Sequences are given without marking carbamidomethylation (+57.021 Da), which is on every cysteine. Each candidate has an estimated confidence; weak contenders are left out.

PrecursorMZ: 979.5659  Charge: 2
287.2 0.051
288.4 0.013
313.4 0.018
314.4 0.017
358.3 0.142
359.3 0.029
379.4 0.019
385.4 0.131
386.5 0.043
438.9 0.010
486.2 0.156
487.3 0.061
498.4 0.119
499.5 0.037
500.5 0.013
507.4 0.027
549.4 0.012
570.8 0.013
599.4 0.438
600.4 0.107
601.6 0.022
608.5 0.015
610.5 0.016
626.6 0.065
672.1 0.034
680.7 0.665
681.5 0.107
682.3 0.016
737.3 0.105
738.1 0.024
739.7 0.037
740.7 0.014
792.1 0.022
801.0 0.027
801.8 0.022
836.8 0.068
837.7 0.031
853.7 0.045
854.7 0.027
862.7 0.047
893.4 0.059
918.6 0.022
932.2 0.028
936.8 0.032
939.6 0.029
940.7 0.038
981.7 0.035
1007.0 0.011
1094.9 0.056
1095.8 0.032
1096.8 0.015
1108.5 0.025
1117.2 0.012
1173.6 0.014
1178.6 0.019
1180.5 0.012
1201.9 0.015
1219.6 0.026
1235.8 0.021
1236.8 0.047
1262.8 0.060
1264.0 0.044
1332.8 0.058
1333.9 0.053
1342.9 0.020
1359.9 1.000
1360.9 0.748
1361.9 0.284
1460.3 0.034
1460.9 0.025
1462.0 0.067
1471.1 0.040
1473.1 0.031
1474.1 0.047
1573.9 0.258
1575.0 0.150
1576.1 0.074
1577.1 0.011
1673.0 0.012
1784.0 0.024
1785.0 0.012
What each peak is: 385.4: y3; 498.4: y4; 626.6: y5; 739.7: y6; 853.7: y7; 981.7: y8; 1094.9: y9; 1262.8: y11; 1359.9: y12; 680.7: y12++; 1473.1: y13; 737.3: y13++; 801.0: y14++; 287.2: b2; 358.3: b3; 486.2: b4; 599.4: b5; 1219.6: b11; 1332.8: b12; 1460.9: b13; 1573.9: b14; 1784.0: b16; 1342.9: y12-NH3; 359.3: b3 isotope; 386.5: y3 isotope; 487.3: b4 isotope; 499.5: y4 isotope; 600.4: b5 isotope; 740.7: y6 isotope; 854.7: y7 isotope; 1095.8: y9 isotope; 1264.0: y11 isotope; 1333.9: b12 isotope; 1360.9: y12 isotope; 1575.0: b14 isotope; 1785.0: b16 isotope
Matches:
  (ac)-MLAQLPPALQNLQLPLR (almost certain, 99%)
Formula: C89H152N24O23S | Calculated monoisotopic mass: 1957.1183 Da | Precursor error: -0.5 ppm | Explained intensity: 76% | Cleavages seen: 13 of 16 | Stretches of unproven order: M1-L2, P7-A8, P15-L16

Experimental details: Proteolysis was carried out with trypsin. Note that the instrument was LTQ Orbitrap Velos. Low-resolution MS/MS; allow 0.5 m/z on fragment masses.